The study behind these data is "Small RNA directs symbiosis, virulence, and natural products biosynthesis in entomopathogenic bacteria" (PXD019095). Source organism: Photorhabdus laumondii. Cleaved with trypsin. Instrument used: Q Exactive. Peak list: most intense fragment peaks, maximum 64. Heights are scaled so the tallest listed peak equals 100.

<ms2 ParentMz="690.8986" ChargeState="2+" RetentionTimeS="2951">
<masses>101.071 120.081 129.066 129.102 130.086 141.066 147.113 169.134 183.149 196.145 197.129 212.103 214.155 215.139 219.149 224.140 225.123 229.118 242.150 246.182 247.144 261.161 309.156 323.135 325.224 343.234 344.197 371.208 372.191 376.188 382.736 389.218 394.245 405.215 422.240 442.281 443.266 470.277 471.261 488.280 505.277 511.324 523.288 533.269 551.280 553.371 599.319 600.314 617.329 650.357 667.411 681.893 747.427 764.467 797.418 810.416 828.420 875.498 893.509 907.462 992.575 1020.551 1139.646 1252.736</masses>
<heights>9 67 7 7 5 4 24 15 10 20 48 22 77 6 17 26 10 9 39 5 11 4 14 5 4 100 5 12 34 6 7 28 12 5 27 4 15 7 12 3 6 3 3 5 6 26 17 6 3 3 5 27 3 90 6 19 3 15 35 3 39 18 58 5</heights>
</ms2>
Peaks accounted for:
y1 +K 147.11
y2 +V 246.18
y3 +P 343.23
y5 +PI 553.37
y6 +N 667.41
y7 +P 764.47
y7 2+ 382.74
y8 +E 893.51
y9 +V 992.58
y10 +F 1139.65
y11 +L 1252.74
b2 +QL 242.15
b3 +F 389.22
b5 +VE 617.33
b7 +PN 828.42
y1-H2O 129.10
y1-NH3 130.09
y3-H2O 325.22
y8-H2O 875.50
b2-H2O 224.14
b2-NH3 225.12
b3-H2O 371.21
b3-NH3 372.19
b4-H2O 470.28
b4-NH3 471.26
b5-H2O 599.32
b7-H2O 810.42
b8-H2O 907.46
b9-H2O 1020.55
a1 101.07
a2 214.16
parent-H2O 2+ 681.89
PV-CO internal 169.13
PV internal 197.13
PN internal 212.10
FV-CO internal 219.15
VE internal 229.12
FV internal 247.14
LF internal 261.16
PNP internal 309.16
FVE internal 376.19
PNPI internal 422.24
F immonium 120.08
b5-H2O iso1 600.31
Candidate: QLFVEPNPIPVK, probability 99%
Modified residues: none
Explained intensity: 89%
Backbone bonds with an ion: 10 of 11
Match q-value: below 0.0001
Protein match: 4-hydroxy-tetrahydrodipicolinate synthase (dapA, A0A6L9JHR6)
Species: Photorhabdus laumondii
Residues whose order the peaks leave open: P8-I9